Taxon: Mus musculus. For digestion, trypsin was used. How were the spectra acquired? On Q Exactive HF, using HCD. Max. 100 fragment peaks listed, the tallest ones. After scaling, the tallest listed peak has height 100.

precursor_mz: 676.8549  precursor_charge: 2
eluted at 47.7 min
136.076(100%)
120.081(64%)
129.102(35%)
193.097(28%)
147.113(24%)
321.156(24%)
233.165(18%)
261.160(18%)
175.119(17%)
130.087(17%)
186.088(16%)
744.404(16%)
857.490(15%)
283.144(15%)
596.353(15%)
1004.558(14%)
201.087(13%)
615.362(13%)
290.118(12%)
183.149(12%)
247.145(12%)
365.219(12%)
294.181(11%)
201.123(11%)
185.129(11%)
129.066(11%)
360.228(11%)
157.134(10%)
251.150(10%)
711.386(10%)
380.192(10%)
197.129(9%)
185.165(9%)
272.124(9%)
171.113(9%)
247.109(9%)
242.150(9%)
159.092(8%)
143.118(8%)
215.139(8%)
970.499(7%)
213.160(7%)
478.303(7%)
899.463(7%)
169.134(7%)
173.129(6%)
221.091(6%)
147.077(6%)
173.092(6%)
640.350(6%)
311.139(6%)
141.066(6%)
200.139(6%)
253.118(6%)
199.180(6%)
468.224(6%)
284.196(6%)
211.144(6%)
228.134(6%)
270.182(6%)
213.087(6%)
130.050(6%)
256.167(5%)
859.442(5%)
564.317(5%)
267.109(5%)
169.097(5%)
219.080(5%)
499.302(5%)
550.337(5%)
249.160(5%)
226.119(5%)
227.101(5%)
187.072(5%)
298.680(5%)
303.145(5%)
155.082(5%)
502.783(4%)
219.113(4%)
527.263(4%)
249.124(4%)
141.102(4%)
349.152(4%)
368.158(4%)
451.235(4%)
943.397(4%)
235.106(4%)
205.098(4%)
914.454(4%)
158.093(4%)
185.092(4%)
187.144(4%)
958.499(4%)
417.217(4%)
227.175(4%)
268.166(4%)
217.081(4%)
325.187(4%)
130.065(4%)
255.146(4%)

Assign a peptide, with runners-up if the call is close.
GAGYFLEHLAFK 0.99

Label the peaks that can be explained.
136.076 -> imm(Y) | 120.081 -> imm(F) | 129.102 -> y1-H2O | 147.113 -> y1 | 321.156 -> a4 | 130.087 -> y1-NH3 | 186.088 -> b3 | 744.404 -> y6 | 857.490 -> y7 | 1004.558 -> y8 | 615.362 -> y5 | 365.219 -> y3 | 294.181 -> y2 | 129.066 -> b2 | 380.192 -> internal LEH | 478.303 -> y4 | 502.783 -> y8 2+ | 527.263 -> internal FLEH | 349.152 -> b4 | 158.093 -> a3

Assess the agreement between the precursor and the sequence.
theoretical_mz=676.8535; error=+2.0 ppm.